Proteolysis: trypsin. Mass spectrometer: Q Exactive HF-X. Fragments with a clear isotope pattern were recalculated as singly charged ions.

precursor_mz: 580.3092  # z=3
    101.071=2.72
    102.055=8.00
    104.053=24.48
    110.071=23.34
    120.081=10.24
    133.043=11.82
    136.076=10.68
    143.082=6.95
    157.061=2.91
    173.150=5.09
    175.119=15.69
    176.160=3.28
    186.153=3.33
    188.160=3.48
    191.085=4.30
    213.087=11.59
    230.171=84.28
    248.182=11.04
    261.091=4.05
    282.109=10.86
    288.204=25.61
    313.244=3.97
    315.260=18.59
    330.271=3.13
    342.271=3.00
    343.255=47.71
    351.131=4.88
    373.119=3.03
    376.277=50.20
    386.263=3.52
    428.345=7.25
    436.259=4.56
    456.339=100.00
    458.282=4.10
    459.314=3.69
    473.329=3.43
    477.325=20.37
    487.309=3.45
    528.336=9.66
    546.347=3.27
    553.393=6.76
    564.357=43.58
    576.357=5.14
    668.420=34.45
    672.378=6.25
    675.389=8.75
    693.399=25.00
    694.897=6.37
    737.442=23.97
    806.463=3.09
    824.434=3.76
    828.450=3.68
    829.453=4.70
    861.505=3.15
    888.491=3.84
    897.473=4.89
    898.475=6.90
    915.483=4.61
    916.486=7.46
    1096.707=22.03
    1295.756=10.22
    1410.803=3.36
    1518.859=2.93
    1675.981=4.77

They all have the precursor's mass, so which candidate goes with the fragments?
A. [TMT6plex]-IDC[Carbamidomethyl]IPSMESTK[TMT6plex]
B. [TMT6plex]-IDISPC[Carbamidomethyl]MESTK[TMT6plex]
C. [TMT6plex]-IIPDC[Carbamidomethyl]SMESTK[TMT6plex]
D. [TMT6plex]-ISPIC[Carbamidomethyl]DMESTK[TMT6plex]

(C)
Matching b and y ions: 9 for A, 8 for B, 11 for C and 7 for D.

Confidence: secure, 99%
Ion assignments: immonium E 102.055, immonium M 104.053, immonium C(cam) 133.043, PD internal 213.087, tag ion 230.171, ME internal 261.091, a1 315.260, b1 343.255, PDC[Carbamidomethyl] internal 373.119, y1 376.277, a2 428.345, b2 456.339, y2-18 459.314, y2 477.325, y3-18 546.347, b3 553.393, y3 564.357, b4 668.420, y4-18 675.389, y4 693.399, y5 824.434, b5 828.450, b6-18 897.473, b6 915.483